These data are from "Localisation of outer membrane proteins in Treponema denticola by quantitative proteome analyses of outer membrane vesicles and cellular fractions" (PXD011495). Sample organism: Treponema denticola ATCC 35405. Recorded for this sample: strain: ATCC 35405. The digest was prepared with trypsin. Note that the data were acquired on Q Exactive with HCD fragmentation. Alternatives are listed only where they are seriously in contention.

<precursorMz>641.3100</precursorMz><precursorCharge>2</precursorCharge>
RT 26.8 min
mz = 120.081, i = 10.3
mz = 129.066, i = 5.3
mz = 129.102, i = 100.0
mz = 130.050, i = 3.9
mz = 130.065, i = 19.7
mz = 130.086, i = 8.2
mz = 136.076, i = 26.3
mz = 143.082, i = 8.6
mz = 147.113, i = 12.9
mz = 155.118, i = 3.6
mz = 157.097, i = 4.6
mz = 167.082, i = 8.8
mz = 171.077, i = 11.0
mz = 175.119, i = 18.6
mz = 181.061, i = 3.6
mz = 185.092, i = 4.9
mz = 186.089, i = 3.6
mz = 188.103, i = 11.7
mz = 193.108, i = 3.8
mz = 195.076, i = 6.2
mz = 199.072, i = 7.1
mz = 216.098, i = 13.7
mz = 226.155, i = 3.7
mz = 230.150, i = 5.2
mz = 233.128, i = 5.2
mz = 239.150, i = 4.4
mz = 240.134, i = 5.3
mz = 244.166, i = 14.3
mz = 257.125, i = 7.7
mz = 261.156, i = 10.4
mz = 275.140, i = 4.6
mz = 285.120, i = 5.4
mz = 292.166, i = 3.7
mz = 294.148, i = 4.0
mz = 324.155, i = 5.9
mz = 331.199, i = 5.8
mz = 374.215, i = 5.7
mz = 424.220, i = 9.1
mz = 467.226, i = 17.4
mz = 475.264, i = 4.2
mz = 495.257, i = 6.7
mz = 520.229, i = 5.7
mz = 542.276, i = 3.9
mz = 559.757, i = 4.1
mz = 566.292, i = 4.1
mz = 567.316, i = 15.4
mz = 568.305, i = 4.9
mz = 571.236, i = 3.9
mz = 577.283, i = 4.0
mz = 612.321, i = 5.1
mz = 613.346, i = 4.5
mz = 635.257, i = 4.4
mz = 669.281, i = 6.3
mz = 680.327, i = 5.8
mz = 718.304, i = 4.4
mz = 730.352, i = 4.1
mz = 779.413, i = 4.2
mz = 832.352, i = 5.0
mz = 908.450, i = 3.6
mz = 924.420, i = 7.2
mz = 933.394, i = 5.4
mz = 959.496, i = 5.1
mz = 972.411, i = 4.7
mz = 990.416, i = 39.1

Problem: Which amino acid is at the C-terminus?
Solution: Lysine (K)

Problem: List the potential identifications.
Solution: {"NTSAEVNAAYNK": "99%"}

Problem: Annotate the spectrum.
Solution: 129.102 y1-H2O, 130.086 y1-NH3, 136.076 immonium Y, 147.113 y1, 188.103 a2, 199.072 b2-NH3, 216.098 b2, 257.125 internal-NAA, 261.156 y2, 285.120 b3-H2O, 424.220 y3, 495.257 y4, 566.292 y5, 908.450 y8

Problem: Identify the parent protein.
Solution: Hemin-binding protein B (hbpB, Q73L11), residues 242 to 253.